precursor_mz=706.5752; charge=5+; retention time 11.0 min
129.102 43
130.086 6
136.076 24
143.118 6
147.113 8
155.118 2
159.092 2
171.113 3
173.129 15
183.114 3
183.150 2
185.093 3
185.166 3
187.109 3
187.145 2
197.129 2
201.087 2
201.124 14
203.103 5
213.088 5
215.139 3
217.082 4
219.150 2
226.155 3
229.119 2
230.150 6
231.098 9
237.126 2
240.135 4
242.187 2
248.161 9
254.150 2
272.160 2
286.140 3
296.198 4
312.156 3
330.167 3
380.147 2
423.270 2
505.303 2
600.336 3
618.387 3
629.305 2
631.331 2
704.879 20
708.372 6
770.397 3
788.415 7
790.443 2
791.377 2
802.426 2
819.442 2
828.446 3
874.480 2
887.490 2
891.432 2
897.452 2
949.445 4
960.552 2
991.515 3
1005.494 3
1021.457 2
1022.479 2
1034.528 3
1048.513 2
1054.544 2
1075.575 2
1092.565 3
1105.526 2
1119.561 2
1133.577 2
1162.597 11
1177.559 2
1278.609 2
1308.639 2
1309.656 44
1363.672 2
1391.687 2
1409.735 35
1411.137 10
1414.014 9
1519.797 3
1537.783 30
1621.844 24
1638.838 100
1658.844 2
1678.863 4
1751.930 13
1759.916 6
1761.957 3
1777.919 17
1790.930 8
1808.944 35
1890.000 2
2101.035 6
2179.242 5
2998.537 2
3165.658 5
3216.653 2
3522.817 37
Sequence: LSISETYDLKSVLGDVGITEVFSDRADLSGITK, firm
Modifications: none
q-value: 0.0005
Source protein: Alpha-1-antiproteinase (SERPINA1, P34955)
Fragment matches: 1638.838 y15, 129.102 y1-H2O, 1808.944 y17, 1537.783 y14, 1621.844 b15, 136.076 imm. Y, 704.879 y13++, 1777.919 b17, 173.129 a2, 201.124 b2, 1751.930 y16, 1162.597 y11, 248.161 y2, 231.098 ET internal, 1790.930 y17-H2O, 147.113 y1, 1759.916 b17-H2O, 130.086 y1-NH3, 230.150 y2-H2O, 143.118 LG-CO internal, 203.103 ET-CO internal, 213.088 ET-H2O internal, 296.198 b3-H2O, 217.082 SE internal, 286.140 LGD internal, 187.109 SV internal, 183.114 b2-H2O, 330.167 ISE internal, 1519.797 y14-H2O, 215.139 IT internal, 618.387 y6, 171.113 LG internal, 312.156 ISE-H2O internal, 1890.000 y18-H2O, 229.119 DL internal, 1133.577 b10-NH3, 802.426 b15-H2O++, 380.147 TYD internal, 197.129 IT-H2O internal, 254.150 GIT-H2O internal, 242.187 LK internal, 1075.575 y10, 631.331 b6, 505.303 y5, 187.145 IT-CO internal, 272.160 GIT internal, 960.552 y9

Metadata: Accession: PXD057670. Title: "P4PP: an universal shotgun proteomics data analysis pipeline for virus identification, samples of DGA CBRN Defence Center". Experimental condition: strain: Vero; material: cell culture supernatant; extract: SP3 bead-based trypsin digest. For digestion, trypsin was used. The mass spectrometer was Q Exactive.